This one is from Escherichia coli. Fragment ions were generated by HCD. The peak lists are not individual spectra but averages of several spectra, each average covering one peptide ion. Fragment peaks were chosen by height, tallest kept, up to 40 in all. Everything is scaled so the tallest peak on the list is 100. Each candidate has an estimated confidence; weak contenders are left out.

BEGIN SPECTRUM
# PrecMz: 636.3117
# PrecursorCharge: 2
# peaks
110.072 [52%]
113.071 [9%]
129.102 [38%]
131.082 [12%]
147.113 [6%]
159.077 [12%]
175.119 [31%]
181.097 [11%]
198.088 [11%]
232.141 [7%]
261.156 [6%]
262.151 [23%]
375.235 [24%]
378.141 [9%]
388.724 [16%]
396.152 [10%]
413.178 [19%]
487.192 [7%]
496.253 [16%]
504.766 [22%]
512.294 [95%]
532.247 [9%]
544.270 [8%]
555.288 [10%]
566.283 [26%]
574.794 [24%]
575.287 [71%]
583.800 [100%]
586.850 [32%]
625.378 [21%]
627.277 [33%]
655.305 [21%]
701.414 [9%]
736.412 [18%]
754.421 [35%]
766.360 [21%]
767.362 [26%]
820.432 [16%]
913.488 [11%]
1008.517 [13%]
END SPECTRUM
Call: GTGNM(cam)ELHLSR
Confidence: 90%
Other contenders: (cam)-GTGNMELHLSR, 10%
Same sequence; the site is what is uncertain.
Modifications: carbamidomethylation on M5; Molecular formula: C51H86N18O18S; Calculated monoisotopic mass: 1270.6088 Da; Share of listed intensity explained: 35%; Backbone bonds with an ion: 7 of 10; Order not fixed by the main ion series: G1-T2, G3-M5
Interpreted peaks for the first candidate:
175.119: y1
262.151: y2
375.235: y3
512.294: y4
625.378: y5
754.421: y6
159.077: b2
736.412: y6-H2O
198.088: b3-H2O
131.082: a2
110.072: imm H